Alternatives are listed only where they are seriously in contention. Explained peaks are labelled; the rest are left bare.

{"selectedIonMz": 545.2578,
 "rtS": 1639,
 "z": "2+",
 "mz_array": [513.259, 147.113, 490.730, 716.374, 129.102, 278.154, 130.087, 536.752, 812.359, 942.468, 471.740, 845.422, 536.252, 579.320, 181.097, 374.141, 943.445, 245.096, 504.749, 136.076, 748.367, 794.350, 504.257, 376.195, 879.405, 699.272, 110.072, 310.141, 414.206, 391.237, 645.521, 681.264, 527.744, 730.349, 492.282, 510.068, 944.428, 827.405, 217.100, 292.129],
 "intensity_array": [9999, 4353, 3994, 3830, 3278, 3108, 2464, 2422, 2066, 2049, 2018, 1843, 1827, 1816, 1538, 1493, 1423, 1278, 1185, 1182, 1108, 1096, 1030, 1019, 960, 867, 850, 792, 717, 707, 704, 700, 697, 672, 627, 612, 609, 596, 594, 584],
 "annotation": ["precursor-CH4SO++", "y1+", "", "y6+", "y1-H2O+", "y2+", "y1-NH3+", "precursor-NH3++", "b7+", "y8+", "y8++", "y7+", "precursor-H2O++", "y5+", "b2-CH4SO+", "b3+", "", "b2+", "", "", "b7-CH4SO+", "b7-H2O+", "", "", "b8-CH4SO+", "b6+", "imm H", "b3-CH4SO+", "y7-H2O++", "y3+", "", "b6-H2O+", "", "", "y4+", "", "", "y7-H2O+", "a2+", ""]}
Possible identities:
- M(ox)PEHSTLMK	0.99
Modifications: oxidation on M1
Elemental formula: C45H76N12O15S2
Calculated monoisotopic mass: 1088.4995 Da
Explained intensity: 80%
Cleavages seen: 8 of 8
Protein: Cyclin-dependent kinase 8 (CDK8, P49336)
Location: 273-281
Taxon: Homo sapiens
Order taken from the database: none

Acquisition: This one is from Homo sapiens. Enzyme used for proteolysis: trypsin. Frag. method: HCD.